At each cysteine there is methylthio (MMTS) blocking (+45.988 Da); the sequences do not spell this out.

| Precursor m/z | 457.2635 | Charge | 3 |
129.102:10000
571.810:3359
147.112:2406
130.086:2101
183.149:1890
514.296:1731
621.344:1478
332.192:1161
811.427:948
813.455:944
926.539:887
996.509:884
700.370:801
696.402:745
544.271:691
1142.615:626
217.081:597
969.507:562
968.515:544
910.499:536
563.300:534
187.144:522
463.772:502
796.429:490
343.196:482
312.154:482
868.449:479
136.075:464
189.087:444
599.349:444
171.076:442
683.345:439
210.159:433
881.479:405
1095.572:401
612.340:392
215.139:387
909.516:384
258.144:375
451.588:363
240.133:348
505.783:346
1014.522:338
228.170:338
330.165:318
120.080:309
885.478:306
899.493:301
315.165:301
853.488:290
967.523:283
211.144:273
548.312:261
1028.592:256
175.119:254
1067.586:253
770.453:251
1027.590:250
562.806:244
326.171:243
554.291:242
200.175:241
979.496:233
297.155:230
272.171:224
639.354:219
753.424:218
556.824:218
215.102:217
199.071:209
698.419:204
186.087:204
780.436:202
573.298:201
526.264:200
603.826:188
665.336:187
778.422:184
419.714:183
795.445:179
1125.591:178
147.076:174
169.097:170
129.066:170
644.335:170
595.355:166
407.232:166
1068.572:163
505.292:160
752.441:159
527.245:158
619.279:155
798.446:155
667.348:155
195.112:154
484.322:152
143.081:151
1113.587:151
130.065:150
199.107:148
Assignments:
129.102 → y1-H2O
130.086 → y1-NH3
147.112 → y1
186.087 → int(GQ)
187.144 → int(TL-CO)
189.087 → int(N[+0.9840]T-CO)
199.071 → int(N[+0.9840]T-H2O)
200.175 → a2
210.159 → b2-H2O
211.144 → b2-NH3
215.102 → int(VN[+0.9840])
215.139 → int(TL)
217.081 → int(N[+0.9840]T)
228.170 → b2
258.144 → y2-NH3
312.154 → int(N[+0.9840]TL-H2O)
315.165 → y3-NH3
326.171 → b3-NH3
330.165 → int(N[+0.9840]TL)
332.192 → y3
343.196 → b3
407.232 → y7++
451.588 → prec-NH3+++
463.772 → y8++
484.322 → int(TLIR)
505.292 → y9-H2O++
505.783 → y9-NH3++
514.296 → y9++
526.264 → y5-H2O
527.245 → y5-NH3
544.271 → y5
548.312 → b10++
562.806 → y10-H2O++
563.300 → y10-NH3++
571.810 → y10++
603.826 → b11-NH3++
612.340 → b11++
621.344 → y11++
683.345 → y6-NH3
700.370 → y6
795.445 → y7-H2O
796.429 → y7-NH3
813.455 → y7
909.516 → y8-NH3
926.539 → y8
1027.590 → y9
1028.592 → y9 13C
1125.591 → y10-NH3
1142.615 → y10
Rank 1: KVN[+0.9840]TLIRPDGQK
Confidence in the match: 0.99
Runners-up: none close
Modified residues: deamidation on N3
Bonds covered: 10 of 11
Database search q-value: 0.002
From protein: Large ribosomal subunit protein uL23 N-terminal domain-containing protein (AXG93_773s1900, A0A176WA95)
Organism: Marchantia polymorpha
Observed mass: 1368.769 Da
Order not fixed by the main ion series: P8-D9

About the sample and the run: organism=Marchantia polymorpha. Enzymatic digestion was performed using trypsin. Measured on Orbitrap Exploris 480 (HCD).